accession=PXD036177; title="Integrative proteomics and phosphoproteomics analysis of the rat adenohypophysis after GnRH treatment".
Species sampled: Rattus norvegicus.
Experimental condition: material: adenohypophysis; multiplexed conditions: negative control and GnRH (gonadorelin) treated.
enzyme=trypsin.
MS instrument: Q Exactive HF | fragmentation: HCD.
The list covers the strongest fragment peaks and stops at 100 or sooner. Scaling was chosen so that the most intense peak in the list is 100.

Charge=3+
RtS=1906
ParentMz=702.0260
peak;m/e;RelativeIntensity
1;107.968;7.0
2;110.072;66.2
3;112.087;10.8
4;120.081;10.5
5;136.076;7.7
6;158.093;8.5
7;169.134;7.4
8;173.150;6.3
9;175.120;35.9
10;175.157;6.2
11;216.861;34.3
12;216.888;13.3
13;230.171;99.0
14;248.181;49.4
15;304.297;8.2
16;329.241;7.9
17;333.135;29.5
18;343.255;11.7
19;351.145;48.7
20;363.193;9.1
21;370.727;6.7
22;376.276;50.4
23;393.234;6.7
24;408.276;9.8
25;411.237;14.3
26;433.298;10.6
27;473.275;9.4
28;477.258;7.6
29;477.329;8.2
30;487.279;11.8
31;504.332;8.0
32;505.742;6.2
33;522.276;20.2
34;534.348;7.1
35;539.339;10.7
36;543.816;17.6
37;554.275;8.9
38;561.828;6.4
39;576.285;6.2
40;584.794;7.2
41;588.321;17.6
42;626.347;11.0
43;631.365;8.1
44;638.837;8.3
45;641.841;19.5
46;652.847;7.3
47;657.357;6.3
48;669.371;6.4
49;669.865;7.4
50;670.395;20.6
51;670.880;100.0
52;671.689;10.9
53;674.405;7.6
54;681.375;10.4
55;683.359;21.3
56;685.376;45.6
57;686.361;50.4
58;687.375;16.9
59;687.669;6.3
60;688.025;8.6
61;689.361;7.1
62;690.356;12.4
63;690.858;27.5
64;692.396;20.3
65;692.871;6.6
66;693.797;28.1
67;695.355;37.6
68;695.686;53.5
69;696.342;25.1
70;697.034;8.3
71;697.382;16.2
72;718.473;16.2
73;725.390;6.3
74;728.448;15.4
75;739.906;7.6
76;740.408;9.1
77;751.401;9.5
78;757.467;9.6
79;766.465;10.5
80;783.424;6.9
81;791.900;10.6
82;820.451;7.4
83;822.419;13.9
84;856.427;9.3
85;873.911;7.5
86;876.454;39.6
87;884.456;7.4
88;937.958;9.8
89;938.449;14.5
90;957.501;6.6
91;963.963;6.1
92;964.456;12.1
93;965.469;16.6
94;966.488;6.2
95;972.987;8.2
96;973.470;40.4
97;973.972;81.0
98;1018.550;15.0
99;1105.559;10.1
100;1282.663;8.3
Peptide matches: unassigned